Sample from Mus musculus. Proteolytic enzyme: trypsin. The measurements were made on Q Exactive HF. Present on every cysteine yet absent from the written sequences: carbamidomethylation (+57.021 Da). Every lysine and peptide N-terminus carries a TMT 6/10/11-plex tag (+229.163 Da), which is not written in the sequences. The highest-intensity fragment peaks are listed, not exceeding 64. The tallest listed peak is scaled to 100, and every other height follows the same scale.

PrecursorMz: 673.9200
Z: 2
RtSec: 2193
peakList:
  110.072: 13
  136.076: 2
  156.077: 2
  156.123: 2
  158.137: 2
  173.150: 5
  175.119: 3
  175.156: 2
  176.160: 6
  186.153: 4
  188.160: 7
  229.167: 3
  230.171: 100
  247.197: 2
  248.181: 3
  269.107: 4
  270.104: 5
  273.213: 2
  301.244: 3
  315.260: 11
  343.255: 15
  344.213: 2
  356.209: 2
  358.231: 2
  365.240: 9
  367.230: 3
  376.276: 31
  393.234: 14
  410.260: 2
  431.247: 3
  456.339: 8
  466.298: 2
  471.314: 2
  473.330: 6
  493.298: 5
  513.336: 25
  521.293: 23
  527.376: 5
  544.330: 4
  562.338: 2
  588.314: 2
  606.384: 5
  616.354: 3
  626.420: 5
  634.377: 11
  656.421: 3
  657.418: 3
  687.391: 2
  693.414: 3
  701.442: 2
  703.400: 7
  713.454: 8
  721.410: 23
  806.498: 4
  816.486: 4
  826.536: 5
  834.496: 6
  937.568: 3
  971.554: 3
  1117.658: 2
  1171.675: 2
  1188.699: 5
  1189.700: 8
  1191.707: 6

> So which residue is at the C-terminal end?
That is lysine (K).

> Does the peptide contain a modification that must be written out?
No.

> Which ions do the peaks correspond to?
376.276: y1
513.336: y2
626.420: y3
713.454: y4
826.536: y5
393.234: b1
521.293: b2
634.377: b3
721.410: b4
834.496: b5
971.554: b6
937.568: y6-NH3
703.400: b4-H2O
816.486: b5-H2O
365.240: a1
493.298: a2
606.384: a3
693.414: a4
806.498: a5
110.072: H immonium
136.076: Y immonium
230.171: whole tag

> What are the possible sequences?
YQLSIHK
Confidence: good, 90%
Could also be: -

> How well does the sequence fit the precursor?
Error +9.7 ppm vs. calculated m/z 673.9135.

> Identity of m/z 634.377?
The signal at m/z 634.377 is annotated b3: the first 3 residues (YQL), charge 1+.

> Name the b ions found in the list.
b1, b2, b3, b4, b5 and b6.

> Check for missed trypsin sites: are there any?
The peptide contains none.